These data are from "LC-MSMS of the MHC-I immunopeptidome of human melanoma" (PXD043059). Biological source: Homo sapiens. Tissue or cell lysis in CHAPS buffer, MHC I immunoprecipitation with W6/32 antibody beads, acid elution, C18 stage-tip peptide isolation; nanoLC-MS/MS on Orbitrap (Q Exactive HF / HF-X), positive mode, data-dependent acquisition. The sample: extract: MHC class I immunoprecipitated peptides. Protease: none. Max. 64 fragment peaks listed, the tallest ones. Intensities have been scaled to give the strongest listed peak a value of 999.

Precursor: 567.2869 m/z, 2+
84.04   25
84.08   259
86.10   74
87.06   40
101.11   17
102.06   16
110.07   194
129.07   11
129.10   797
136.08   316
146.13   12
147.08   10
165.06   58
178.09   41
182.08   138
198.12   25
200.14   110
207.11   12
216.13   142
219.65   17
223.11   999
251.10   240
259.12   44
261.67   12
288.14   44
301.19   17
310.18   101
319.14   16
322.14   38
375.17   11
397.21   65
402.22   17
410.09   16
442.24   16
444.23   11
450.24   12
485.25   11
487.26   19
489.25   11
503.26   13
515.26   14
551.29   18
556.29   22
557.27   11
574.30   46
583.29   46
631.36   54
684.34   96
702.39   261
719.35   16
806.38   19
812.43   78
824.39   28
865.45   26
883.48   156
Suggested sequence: SYAKTWSKY
Probability: 99%
Mods: none; Elemental formula: C54H76N12O15; Calculated monoisotopic mass: 1132.5553 Da; Precursor error: +3.5 ppm; Bond coverage: 7 of 8; From protein: Rho GTPase-activating protein 29 (ARHGAP29, Q52LW3)
Fragment annotation:
84.04   25 [?]
84.08   259 [Imm-K-NH3]
86.10   74 [?]
87.06   40 [?]
101.11   17 [Imm-K]
102.06   16 [?]
110.07   194 [?]
129.07   11 [?]
129.10   797 [?]
136.08   316 [Imm-Y]
146.13   12 [?]
147.08   10 [?]
165.06   58 [?]
178.09   41 [?]
182.08   138 [y1]
198.12   25 [internal SK-H2O]
200.14   110 [internal AK]
207.11   12 [?]
216.13   142 [internal SK]
219.65   17 [?]
223.11   999 [a2]
251.10   240 [b2]
259.12   44 [?]
261.67   12 [?]
288.14   44 [internal TW]
301.19   17 [internal AKT]
310.18   101 [y2]
319.14   16 [?]
322.14   38 [b3]
375.17   11 [internal TWS]
397.21   65 [y3]
402.22   17 [internal WSK]
410.09   16 [?]
442.24   16 [y7 2+]
444.23   11 [?]
450.24   12 [b4]
485.25   11 [?]
487.26   19 [internal AKTW]
489.25   11 [?]
503.26   13 [internal KTWS]
515.26   14 [y8-NH3 2+]
551.29   18 [b5]
556.29   22 [?]
557.27   11 [?]
574.30   46 [?]
583.29   46 [y4]
631.36   54 [?]
684.34   96 [y5]
702.39   261 [?]
719.35   16 [b6-H2O]
806.38   19 [b7-H2O]
812.43   78 [y6]
824.39   28 [b7]
865.45   26 [y7-H2O]
883.48   156 [y7]